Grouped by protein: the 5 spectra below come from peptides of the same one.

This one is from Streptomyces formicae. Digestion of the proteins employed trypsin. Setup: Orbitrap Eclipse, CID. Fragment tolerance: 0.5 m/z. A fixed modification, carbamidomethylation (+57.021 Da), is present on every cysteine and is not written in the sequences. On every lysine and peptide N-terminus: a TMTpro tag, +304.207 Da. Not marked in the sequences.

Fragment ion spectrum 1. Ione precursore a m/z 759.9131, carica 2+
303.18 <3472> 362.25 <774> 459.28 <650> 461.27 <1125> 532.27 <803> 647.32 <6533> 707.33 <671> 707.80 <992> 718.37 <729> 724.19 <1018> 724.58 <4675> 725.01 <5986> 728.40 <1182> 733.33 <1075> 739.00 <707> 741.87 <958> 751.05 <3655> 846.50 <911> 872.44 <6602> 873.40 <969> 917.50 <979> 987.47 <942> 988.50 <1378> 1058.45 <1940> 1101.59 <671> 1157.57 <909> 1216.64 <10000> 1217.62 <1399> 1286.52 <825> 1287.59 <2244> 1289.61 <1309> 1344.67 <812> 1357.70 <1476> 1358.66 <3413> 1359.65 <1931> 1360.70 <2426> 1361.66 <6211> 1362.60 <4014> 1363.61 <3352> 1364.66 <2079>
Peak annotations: 303.18 y3, 872.44 y9, 987.47 y10, 1058.45 y11, 1157.57 y12, 362.25 b1, 461.27 b2, 532.27 b3, 647.32 b4, 718.37 b5, 846.50 b6, 917.50 b7, 988.50 b8, 1101.59 b9, 1216.64 b10, 1344.67 b12, 751.05 p-H2O^2, 873.40 y9 13C, 1217.62 b10 13C
Proposed sequence: GVADAQAALDGAR
Reliability: 99%

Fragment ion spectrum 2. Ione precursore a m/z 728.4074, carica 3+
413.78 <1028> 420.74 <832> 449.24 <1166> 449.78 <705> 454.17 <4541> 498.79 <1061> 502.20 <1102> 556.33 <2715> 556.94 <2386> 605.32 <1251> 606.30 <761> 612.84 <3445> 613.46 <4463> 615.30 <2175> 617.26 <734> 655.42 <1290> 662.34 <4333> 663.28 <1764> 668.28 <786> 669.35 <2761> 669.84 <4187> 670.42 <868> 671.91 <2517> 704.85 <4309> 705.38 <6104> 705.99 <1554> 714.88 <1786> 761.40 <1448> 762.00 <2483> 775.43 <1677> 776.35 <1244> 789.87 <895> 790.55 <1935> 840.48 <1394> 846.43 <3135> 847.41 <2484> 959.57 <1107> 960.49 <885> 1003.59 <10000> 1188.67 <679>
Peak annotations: 605.32 y6, 662.34 y7, 775.43 y8, 846.43 y9, 959.57 y10, 413.78 b5^2, 449.24 b6^2, 498.79 b7^2, 556.33 b8^2, 612.84 b9^2, 669.84 b10^2, 705.38 b11^2, 761.40 b12^2, 789.87 b13^2, 663.28 y7 13C
Proposed sequence: LAAEHAVDLIAIGNGTASR
Reliability: 99%

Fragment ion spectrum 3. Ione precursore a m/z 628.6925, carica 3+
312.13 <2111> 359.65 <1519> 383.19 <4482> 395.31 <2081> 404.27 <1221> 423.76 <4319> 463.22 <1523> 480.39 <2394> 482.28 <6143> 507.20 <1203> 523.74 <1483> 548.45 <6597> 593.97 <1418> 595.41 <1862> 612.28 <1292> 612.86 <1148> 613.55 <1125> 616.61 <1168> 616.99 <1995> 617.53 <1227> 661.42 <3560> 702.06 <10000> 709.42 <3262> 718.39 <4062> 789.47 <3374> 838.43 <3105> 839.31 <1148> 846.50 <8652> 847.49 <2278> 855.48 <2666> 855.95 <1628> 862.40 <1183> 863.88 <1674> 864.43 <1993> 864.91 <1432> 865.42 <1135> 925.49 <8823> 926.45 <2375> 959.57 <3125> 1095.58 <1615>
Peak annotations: 312.13 y2, 383.19 y3, 482.28 y4, 595.41 y5, 709.42 y6, 838.43 y7, 925.49 y8, 1095.58 y10, 548.45 y10^2, 612.28 y12^2, 404.27 b1, 661.42 b4, 718.39 b5, 789.47 b6, 395.31 b6^2, 846.50 b7, 423.76 b7^2, 959.57 b8, 480.39 b8^2, 523.74 b9^2, 702.06 b12^2, 855.48 b15^2, 463.22 y8^2 or a2, 839.31 y7 13C, 847.49 b7 13C, 926.45 y8 13C
Proposed sequence: VSGIGAGLSENIVAHR
Reliability: 99%

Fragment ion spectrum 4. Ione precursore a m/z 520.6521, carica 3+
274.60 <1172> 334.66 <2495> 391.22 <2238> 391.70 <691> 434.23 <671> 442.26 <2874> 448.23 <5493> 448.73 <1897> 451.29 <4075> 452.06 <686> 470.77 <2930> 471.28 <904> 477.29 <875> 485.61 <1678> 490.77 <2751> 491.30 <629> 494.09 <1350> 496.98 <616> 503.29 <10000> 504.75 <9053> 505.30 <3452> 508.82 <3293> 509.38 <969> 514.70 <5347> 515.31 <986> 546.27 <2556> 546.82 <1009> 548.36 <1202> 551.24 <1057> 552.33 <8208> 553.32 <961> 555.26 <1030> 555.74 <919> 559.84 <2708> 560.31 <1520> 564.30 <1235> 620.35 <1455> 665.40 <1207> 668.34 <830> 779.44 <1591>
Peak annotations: 451.29 y1, 552.33 y2, 665.40 y3, 779.44 y4, 559.84 y7^2, 442.26 b1, 668.34 b3, 334.66 b3^2, 391.22 b4^2, 448.23 b5^2, 504.75 b6^2, 555.26 b7^2, 434.23 y1-NH3, 546.27 b7-H2O^2, 514.70 p-H2O^3, 553.32 y2 13C
Proposed sequence: HPELNLTK
Reliability: 99%

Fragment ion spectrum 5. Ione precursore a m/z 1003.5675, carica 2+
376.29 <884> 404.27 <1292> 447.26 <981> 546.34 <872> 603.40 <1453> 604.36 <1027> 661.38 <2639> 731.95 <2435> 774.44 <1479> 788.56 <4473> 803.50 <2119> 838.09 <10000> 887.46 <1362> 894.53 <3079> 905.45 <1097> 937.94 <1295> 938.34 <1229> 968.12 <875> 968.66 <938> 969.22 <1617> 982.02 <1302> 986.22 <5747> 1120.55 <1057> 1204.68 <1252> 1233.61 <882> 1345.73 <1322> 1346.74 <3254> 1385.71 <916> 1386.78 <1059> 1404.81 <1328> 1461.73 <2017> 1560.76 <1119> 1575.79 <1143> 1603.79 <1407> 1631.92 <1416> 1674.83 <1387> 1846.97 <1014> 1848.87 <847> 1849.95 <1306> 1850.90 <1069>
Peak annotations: 603.40 y5, 803.50 y7, 1345.73 y13, 376.29 b1, 447.26 b2, 546.34 b3, 661.38 b4, 774.44 b5, 887.46 b6, 1385.71 b12-H2O
Proposed sequence: AAVDLLDGGSTVPFIAR
Reliability: 99%

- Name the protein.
  Transcription accessory protein (S1 RNA-binding domain) (KY5_7113c, A0A291QKA3).

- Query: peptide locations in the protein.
  AAVDLLDGGSTVPFIAR (29-45), GVADAQAALDGAR (157-169), LAAEHAVDLIAIGNGTASR (379-397), HPELNLTK (410-417), VSGIGAGLSENIVAHR (514-529).

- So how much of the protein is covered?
  The coverage comes to 73 of 808 residues, or 9%.